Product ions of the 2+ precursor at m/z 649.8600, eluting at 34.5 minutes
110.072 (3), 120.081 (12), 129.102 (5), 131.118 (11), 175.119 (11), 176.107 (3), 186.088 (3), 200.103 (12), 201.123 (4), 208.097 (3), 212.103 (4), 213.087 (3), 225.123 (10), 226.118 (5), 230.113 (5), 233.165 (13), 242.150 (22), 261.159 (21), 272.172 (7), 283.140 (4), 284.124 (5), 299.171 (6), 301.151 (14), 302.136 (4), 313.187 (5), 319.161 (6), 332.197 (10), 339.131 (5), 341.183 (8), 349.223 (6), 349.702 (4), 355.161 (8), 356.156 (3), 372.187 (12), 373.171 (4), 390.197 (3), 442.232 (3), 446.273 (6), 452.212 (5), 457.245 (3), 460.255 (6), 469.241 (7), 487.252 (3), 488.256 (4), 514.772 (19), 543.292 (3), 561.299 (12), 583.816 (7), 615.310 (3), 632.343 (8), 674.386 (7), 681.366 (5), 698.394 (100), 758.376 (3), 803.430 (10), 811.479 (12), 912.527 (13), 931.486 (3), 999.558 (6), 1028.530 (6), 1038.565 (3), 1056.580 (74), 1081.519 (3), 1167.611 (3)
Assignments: y1 = 175.12 | internal QG = 186.09 | internal QA = 200.10 | b2-NH3 = 225.12 | b2 = 242.15 | b3 = 299.17 | y6²⁺ = 349.70 | b5-H2O = 469.24 | b5 = 487.25 | y4 = 488.26 | y11-H2O²⁺ = 583.82 | y6-NH3 = 681.37 | y6 = 698.39 | y7 = 811.48 | y8 = 912.53 | y9 = 999.56 | y10-H2O = 1038.57 | y10 = 1056.58 | y11-NH3 = 1167.61
Sequence: IQGSTIPINQAR via the M+1 peak
Chance of being right: 0.90
Modified residues: none
Formula: C55H96N18O18
Backbone bonds with an ion: 7 of 11
Neutral mass: 1297.705 Da (M+1 peak)
Stretches of unproven order: I1-Q2, P7-I8, N9-A11

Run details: Source organism: Homo sapiens. enzyme=trypsin. Which fragmentation method? HCD.